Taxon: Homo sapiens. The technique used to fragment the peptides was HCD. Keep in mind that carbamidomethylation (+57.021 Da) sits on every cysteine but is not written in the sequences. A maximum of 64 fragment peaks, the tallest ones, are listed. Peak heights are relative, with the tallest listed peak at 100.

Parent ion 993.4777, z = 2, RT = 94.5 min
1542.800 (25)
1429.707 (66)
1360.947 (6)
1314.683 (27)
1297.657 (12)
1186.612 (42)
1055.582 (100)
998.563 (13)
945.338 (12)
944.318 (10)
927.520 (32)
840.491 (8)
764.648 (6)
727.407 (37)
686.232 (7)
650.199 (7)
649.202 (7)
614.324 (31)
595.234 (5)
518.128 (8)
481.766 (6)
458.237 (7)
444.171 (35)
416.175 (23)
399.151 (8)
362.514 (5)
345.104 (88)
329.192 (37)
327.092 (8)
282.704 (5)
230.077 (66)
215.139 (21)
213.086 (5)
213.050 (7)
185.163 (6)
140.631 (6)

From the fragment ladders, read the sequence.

At charge 2+, a precursor m/z of 993.4777 gives a neutral mass of 1984.941 Da.

y ions in order from the C-terminus, measured from water plus a proton (19.018):
y? 329.192: +310.174 = a gap of unknown composition
y? 458.237: +129.045 = E
y? 614.324: +156.087 = maybe R, or G + V; order not shown
y? 727.407: +113.083 = L/I
y? 840.491: +113.084 = L/I
y? 927.520: +87.029 = S
y? 998.563: +71.043 = A
y? 1055.582: +57.019 = G
y? 1186.612: +131.030 = M
y? 1314.683: +128.071 = Q
y? 1429.707: +115.024 = D
y? 1542.800: +113.093 = L/I
MH+ minus the last y ion: 443.15 = a gap of unknown composition

b series, reading in from the N-terminus, initial value a proton (1.007):
b2 230.077: +229.070 = maybe D + N; order not shown
b3 345.104: +115.027 = D
b4 444.171: +99.067 = V

These steps get as far as [gap 229.070]DVLDQMGASLL[gap 156.087]E[gap 310.174], leaving the gaps open. Mass does not tell L from I, so L stands for either.

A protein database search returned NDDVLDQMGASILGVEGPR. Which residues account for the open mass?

ND accounts for the 229.070 gap (calc. 229.070).
GV accounts for the 156.087 gap (calc. 156.090).
GPR accounts for the 310.174 gap (calc. 310.175).
Peptide mass: 1984.952 Da (calculated).

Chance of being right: 99%
What each peak is: 213.05 b2-NH3; 230.08 b2; 327.09 b3-H2O; 329.19 y3; 345.10 b3; 416.18 a4; 444.17 b4; 458.24 y4; 614.32 y6; 727.41 y7; 840.49 y8; 927.52 y9; 998.56 y10; 1055.58 y11; 1186.61 y12; 1297.66 y13-NH3; 1314.68 y13; 1429.71 y14; 1542.80 y15